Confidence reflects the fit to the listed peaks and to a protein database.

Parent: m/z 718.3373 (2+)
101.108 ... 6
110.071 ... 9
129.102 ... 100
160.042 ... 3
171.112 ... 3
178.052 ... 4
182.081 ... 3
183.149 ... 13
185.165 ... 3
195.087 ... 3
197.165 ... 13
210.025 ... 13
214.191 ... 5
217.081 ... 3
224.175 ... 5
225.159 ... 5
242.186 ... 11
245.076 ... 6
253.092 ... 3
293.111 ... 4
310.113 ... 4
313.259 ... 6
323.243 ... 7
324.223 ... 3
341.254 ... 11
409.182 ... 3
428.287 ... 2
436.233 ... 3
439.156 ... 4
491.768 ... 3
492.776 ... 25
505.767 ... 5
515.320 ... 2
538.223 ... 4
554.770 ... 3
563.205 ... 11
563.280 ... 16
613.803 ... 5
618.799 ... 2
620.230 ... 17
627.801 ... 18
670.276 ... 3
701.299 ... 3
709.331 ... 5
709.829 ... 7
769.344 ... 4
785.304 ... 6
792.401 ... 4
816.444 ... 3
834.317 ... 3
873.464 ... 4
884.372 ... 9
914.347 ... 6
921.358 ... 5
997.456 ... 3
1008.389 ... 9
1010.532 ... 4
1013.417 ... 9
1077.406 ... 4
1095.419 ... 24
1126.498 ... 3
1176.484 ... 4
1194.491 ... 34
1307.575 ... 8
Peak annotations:
182.081 y(1) +Y
563.205 y(4) +HDE
620.230 y(5) +G
921.358 y(8) +SDV
1008.389 y(9) +S
1095.419 y(10) +S
1194.491 y(11) +V
1307.575 y(12) +I
242.186 b(2) +KI
341.254 b(3) +V
428.287 b(4) +S
515.320 b(5) +S
816.444 b(8) +SDV
873.464 b(9) +G
1010.532 b(10) +H
505.767 b(10)^2
563.280 b(11)^2 +D
627.801 b(12)^2 +E
293.111 y(2)-H2O
1077.406 y(10)-H2O
1176.484 y(11)-H2O
224.175 b(2)-H2O
225.159 b(2)-NH3
323.243 b(3)-H2O
554.770 b(11)-NH3^2
618.799 b(12)-H2O^2
101.108 a(1)
214.191 a(2)
313.259 a(3)
709.331 parent-H2O^2
709.829 parent-NH3^2
195.087 internal GH
217.081 internal DE-CO
245.076 internal DE
253.092 internal HD
310.113 internal GHD
409.182 internal DVGH
439.156 internal GHDE
110.071 H immonium
Rank 1: KIVSSSDVGHDEY (secure, 99%)
Calculated mass: 1434.6627 Da | Mass error: -1.8 ppm | Matched intensity: 54% | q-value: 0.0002 | Protein: Spectrin beta chain, non-erythrocytic 1 (SPTBN1, Q01082) | Taxon: Homo sapiens | Precursor neutral mass: 1434.660 Da | Stretches of unproven order: S6-V8

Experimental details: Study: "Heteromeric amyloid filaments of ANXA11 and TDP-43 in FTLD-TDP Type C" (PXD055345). Source species: Homo sapiens. The sample: material: prefrontal cortex, sarkosyl-insoluble filament extract; clinical group: FTLD-TDP type C; extract: sarkosyl-insoluble, chymotrypsin digest; fraction: 1. The proteins had been digested by chymotrypsin. Spectra were acquired by HCD fragmentation; the instrument was Q Exactive Plus.